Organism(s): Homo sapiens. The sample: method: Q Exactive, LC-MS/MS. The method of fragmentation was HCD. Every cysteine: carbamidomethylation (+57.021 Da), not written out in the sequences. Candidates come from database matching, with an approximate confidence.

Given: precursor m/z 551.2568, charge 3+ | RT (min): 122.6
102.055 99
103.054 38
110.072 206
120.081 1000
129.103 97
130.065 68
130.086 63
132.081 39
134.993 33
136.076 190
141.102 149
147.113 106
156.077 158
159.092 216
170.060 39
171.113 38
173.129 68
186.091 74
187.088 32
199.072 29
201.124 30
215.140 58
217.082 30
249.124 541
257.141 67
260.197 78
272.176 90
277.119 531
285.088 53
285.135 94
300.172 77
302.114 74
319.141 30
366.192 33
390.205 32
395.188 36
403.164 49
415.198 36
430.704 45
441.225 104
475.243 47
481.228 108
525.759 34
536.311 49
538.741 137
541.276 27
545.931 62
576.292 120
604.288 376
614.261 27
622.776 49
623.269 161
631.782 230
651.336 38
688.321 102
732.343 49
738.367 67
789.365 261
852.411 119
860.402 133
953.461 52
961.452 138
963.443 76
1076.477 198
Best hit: FEIWDTAGQERYH, 99%
Formula: C75H102N20O23 | Matched intensity: 73% | Bonds covered: 11 of 12
Peaks accounted for: 102.055 is immonium E | 110.072 is immonium H | 120.081 is immonium F | 136.076 is immonium Y | 156.077 is y1 | 159.092 is immonium W | 199.072 is internal-DT-H2O | 217.082 is internal-DT | 249.124 is a2 | 272.176 is internal-IW-CO | 277.119 is b2 | 300.172 is internal-IW | 302.114 is internal-WD | 319.141 is y2 | 390.205 is b3 | 395.188 is y6^2 | 403.164 is internal-WDT | 415.198 is internal-IWD | 430.704 is y7^2 | 475.243 is y3 | 481.228 is y8^2 | 538.741 is y9^2 | 604.288 is y4 | 622.776 is y10-H2O^2 | 623.269 is y10-NH3^2 | 631.782 is y10^2 | 688.321 is y11^2 | 732.343 is y5 | 789.365 is y6 | 860.402 is y7 | 961.452 is y8 | 1076.477 is y9
Likely co-fragmented peptide: HFVGYPTNSDFELK (3+), giving 147.113 is y1 | 260.197 is y2 | 285.135 is b2 | 441.225 is b4 | 536.311 is y4 | 651.336 is y5 | 738.367 is y6 | 852.411 is y7 | 953.461 is y8